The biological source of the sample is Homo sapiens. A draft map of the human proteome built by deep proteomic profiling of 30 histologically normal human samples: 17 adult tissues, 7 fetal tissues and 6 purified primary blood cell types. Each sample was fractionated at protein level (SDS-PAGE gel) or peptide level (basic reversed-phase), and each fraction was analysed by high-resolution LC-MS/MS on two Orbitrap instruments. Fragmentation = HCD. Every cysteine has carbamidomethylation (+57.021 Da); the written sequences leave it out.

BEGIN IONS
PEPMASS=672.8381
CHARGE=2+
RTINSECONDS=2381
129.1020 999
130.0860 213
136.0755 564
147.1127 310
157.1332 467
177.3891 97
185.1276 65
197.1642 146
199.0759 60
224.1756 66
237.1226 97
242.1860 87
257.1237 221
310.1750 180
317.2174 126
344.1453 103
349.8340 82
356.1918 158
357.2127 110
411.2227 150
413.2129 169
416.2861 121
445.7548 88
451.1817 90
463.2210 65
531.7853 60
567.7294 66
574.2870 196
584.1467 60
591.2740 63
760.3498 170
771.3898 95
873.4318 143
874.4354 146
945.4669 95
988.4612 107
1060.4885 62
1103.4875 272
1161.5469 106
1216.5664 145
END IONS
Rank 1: KLDDIGEYTYK (confidence 99%)
Mods: none | Molecular formula: C61H93N13O21 | Calculated mass: 1343.6609 Da | Mass error: +0.6 ppm | Protein's organism: Homo sapiens | Stretches of unproven order: G6-E7
Peak annotations: 129.1020: y1-H2O, 136.0755: Y immonium, 147.1127: y1, 1103.4875: y9, 130.0860: y1-NH3, 574.2870: y4, 310.1750: y2, 760.3498: y6, 411.2227: y3, 874.4354: y7 M+1, 1216.5664: y10, 873.4318: y7, 357.2127: b3, 988.4612: y8, 344.1453: int(LDD), 771.3898: b7, 451.1817: int(GEYT), 242.1860: b2, 224.1756: b2-H2O, 463.2210: int(IGEY), 591.2740: b10-NH3++